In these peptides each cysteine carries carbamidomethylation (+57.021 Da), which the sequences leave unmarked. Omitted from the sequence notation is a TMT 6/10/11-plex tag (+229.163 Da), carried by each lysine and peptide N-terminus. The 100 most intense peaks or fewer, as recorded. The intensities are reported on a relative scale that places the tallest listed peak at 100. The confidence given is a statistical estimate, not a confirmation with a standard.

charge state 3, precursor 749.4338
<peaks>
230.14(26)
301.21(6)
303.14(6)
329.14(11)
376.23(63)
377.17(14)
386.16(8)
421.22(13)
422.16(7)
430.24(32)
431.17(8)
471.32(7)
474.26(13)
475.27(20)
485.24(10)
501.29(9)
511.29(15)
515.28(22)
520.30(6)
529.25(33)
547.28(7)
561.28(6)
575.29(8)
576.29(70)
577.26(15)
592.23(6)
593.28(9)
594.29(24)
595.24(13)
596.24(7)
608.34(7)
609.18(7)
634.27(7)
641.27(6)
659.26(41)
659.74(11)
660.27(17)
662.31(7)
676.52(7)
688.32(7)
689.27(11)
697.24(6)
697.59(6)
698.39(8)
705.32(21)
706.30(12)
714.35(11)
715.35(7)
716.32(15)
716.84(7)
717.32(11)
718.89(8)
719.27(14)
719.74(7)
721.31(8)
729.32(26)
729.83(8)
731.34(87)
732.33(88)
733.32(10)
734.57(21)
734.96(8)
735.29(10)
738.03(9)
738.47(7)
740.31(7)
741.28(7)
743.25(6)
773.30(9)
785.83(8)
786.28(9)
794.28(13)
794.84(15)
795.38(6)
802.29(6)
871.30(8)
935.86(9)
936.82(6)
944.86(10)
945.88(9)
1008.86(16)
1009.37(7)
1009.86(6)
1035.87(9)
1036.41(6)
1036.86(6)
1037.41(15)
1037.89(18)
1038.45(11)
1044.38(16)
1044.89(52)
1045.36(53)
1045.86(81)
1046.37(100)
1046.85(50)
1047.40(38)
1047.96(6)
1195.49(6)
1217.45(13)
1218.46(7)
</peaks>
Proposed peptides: {"GKVQGCETLRPGEK": "90%"}
Modifications: only the fixed ones | Error: -1.1 ppm | Bond coverage: 5 of 13 | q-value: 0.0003 | Protein: Semaphorin-4A (SEMA4A, Q9H3S1) | Location: 714-727 | Taxon: Homo sapiens | Order taken from the database: G1-Q4, G5-E7, T8-L9, P11-E13
Marked peaks: y1 376.23 | y1 isotope 377.17 | y7++ 515.28 | y4 659.26 | y9++ or b8++ 659.74 | y10++ 688.32 | b9++ 716.32 | b10++ 794.84 | b13++ 935.86

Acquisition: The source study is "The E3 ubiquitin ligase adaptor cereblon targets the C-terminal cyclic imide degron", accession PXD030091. The study's record names Homo sapiens and Bos taurus. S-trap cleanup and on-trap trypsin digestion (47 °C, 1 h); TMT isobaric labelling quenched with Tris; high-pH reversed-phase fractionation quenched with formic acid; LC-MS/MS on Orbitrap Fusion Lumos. The sample: strain: MM.1S; material: cultured cells; extract: tryptic peptides, high-pH reversed-phase fraction; fraction: 14. The digest was prepared with trypsin. Fragmentation: CID; instrument: Orbitrap Fusion Lumos. Fragment masses are of low resolution, good to about 0.5 m/z.